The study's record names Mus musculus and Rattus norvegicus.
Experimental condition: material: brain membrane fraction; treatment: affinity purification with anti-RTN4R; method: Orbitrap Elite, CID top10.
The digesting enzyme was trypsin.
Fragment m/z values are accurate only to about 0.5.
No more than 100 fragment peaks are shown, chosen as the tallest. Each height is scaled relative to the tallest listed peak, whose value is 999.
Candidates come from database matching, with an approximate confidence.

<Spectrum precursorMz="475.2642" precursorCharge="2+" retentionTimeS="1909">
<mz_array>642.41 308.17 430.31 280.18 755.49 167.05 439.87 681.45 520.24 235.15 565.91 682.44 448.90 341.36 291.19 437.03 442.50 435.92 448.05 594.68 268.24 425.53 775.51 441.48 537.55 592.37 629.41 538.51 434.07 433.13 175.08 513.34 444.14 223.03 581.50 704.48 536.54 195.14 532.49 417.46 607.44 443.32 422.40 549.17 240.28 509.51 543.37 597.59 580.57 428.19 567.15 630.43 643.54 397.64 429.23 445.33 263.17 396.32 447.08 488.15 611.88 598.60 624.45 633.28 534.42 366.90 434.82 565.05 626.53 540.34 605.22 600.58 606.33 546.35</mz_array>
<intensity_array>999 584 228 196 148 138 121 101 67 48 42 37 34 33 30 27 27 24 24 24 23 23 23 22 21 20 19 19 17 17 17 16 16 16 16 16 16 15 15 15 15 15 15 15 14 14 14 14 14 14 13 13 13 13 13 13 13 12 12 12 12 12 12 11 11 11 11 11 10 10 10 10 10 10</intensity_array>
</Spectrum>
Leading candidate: H(cam)LPDLAAR
Conf.: 0.80
Also possible: (cam)-HLPDLAAR (confidence 0.05)
Observed mass: 948.514 Da
Interpreted peaks for the leading candidate:
- a1, 167.05
- a2, 280.18
- b2-NH3, 291.19
- b2, 308.17
- y4, 430.31
- b4, 520.24
- y6, 642.41
- y6 iso1, 643.54
- y7, 755.49
- b7, 775.51